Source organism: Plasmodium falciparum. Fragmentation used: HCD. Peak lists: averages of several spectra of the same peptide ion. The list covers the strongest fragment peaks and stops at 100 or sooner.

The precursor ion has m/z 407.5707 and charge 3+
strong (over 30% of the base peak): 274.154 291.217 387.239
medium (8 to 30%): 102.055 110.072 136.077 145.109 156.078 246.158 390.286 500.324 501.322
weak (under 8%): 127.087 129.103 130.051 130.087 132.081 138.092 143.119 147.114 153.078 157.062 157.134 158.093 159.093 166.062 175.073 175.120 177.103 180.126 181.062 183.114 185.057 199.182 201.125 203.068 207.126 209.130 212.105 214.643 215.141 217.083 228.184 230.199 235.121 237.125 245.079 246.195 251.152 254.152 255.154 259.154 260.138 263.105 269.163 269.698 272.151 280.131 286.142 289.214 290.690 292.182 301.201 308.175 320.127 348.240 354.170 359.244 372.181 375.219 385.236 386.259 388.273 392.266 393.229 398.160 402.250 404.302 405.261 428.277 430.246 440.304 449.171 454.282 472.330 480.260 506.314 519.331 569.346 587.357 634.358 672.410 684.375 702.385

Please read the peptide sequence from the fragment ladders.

A neutral mass of 1219.690 Da follows from the precursor at m/z 407.5707 with charge 3+.

With water plus a proton (19.018) as the starting point, the y ladder from the C-terminus reads:
y1 291.217: +272.199 = K(+144.10)
y2 390.286: +99.069 = V
y3 519.331: +129.045 = E
y4 634.358: +115.027 = D
Last y ion to MH+: 586.34 = residues not identified by this step

From a start of one proton (1.007), the b ions read from the N-terminal end:
b1 274.154: +273.147 = E with the terminal +144.10
b2 387.239: +113.085 = L/I
b3 500.324: +113.085 = L/I
b4 587.357: +87.033 = S
b5 702.385: +115.028 = D
The last b ion falls 500.30 short of MH+ minus water, which corresponds to residues not identified by this step

The matching peptide is [+144.1021]-EILSDEVK[+144.1021]; 1219.690 Da is its calculated mass. The mass differences alone cannot distinguish L from I.

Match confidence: 99%
Annotated peaks: 291.217 -> y1 +K[+144.1021], 390.286 -> y2 +V, 519.331 -> y3 +E, 634.358 -> y4 +D, 274.154 -> b1 +[+144.1021]-E, 387.239 -> b2 +I, 500.324 -> b3 +L, 587.357 -> b4 +S, 702.385 -> b5 +D, 501.322 -> y3-H2O, 569.346 -> b4-H2O, 684.375 -> b5-H2O, 246.158 -> a1, 359.244 -> a2, 472.330 -> a3, 175.073 -> internal SD-CO, 183.114 -> internal LS-H2O, 185.057 -> internal SD-H2O, 201.125 -> internal LS, 203.068 -> internal SD, 217.083 -> internal DE-CO, 245.079 -> internal DE, 102.055 -> imm E, 145.109 -> cleaved tag